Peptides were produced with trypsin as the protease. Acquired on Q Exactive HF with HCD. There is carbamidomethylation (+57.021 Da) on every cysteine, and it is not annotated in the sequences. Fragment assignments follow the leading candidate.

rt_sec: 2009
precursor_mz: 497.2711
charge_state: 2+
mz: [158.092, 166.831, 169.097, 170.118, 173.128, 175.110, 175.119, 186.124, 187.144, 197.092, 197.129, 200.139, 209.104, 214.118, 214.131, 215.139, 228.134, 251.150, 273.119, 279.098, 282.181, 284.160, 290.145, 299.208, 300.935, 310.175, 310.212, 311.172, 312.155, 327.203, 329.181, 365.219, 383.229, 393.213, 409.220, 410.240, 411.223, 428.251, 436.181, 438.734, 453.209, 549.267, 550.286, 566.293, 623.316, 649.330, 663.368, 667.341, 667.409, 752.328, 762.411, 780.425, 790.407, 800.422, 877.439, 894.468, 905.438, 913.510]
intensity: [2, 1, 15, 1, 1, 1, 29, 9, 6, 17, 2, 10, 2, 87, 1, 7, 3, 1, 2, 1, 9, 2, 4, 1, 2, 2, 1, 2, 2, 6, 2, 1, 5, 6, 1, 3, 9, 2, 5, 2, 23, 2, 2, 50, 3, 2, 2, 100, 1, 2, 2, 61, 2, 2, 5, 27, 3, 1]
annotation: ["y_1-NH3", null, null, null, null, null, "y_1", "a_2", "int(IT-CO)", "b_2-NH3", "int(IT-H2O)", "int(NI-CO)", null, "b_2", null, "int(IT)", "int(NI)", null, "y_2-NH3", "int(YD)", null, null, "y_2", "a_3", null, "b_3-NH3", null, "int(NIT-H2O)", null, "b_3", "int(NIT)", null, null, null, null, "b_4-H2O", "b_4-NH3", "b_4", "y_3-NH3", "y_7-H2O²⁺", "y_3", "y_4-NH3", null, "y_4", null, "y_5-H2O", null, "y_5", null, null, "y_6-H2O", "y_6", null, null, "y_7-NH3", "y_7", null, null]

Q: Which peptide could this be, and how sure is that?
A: VNITIYDR
Reliability: almost certain

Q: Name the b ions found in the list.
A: b2, b3 and b4.

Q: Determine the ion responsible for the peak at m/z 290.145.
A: It is y_2 at m/z 290.145: the last 2 residues (DR), charge 1+.